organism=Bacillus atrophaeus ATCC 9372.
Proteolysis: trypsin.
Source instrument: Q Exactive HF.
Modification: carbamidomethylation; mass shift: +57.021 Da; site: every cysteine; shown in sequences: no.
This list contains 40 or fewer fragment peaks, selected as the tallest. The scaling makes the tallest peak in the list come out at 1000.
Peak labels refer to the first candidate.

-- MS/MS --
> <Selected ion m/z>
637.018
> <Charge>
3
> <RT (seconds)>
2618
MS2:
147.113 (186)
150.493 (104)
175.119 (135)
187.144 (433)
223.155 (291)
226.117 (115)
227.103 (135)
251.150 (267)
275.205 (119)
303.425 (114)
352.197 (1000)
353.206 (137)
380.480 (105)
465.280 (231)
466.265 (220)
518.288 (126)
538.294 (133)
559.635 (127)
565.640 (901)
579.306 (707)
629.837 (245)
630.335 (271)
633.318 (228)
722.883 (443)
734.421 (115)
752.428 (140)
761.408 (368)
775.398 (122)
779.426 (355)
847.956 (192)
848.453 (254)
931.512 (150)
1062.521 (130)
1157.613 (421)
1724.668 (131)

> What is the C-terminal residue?
K = lysine.

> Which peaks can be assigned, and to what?
147.113: y(1) +K
275.205: y(2) +K
518.288: y(4) +EN
633.318: y(5) +D
761.408: y(6) +K
931.512: y(8) +AV
466.265: y(8)(2+)
1157.613: y(10) +PE
579.306: y(10)(2+)
629.837: y(11)(2+) +T
722.883: y(13)(2+) +SV
779.426: y(14)(2+) +I
847.956: y(15)(2+) +H
565.640: y(15)(3+)
352.197: b(3) +TLH
465.280: b(4) +I
752.428: b(7) +SVT
734.421: b(7)-H2O
187.144: a(2)
223.155: internal LH-CO
227.103: internal PE
251.150: internal LH
630.335: y(11)(2+) 13C
848.453: y(15)(2+) 13C

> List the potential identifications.
TLHISVTPEAVKDENKK - 0.99